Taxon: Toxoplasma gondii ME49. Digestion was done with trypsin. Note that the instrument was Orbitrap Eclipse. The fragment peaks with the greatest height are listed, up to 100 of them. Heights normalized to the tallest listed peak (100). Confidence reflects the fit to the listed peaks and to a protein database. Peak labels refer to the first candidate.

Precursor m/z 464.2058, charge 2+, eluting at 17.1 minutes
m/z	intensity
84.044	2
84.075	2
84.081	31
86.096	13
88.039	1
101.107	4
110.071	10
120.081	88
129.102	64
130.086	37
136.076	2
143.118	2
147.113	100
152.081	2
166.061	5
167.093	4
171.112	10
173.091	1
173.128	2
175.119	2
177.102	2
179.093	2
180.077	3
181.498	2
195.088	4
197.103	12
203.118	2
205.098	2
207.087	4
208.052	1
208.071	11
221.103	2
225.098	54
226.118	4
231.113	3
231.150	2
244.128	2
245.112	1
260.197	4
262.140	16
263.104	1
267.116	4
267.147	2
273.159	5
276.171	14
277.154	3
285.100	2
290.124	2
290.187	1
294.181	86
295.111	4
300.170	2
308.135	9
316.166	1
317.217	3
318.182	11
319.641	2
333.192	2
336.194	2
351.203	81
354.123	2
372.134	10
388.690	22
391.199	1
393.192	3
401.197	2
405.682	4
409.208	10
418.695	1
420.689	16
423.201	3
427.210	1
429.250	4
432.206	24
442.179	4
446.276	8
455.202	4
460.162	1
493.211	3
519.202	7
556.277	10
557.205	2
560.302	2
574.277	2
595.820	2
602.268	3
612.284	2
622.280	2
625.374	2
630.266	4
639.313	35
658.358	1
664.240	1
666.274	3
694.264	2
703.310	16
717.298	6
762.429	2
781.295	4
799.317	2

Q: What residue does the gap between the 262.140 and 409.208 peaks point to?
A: That is a gap of 147.068, so it matches phenylalanine (F) (residue mass 147.068).

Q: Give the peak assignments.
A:
imm. K-NH3 84.081
imm. D 88.039
imm. K 101.107
imm. H 110.071
imm. F 120.081
y_1-H2O 129.102
y_1-NH3 130.086
y_1 147.113
a_2 197.103
b_2-H2O 207.087
b_2 225.098
y_2-H2O 244.128
y_2-NH3 245.112
y_2 262.140
internal FD 263.104
internal M[Oxidation]F-CO 267.116
internal HM[Oxidation] 285.100
internal M[Oxidation]F 295.111
b_3-CH4SO 308.135
b_3-H2O 354.123
b_3 372.134
y_6-CH4SO^2 388.690
y_3-H2O 391.199
y_3 409.208
y_6^2 420.689
precursor-CH4SO^2 432.206
internal M[Oxidation]FF 442.179
precursor-H2O^2 455.202
b_4 519.202
y_4 556.277
internal M[Oxidation]FFD 557.205
b_5-CH4SO 602.268
y_5-CH4SO 639.313
b_5 666.274
y_5 703.310
b_6-CH4SO 717.298
b_6 781.295

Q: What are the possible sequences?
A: SHM[Oxidation]FFDK
Probability correct: 0.99

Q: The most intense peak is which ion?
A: That peak, m/z 147.113, is y_1: the last residue (K), charge 1+.

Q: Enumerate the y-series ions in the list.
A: y1, y2, y3, y4, y5 and y6.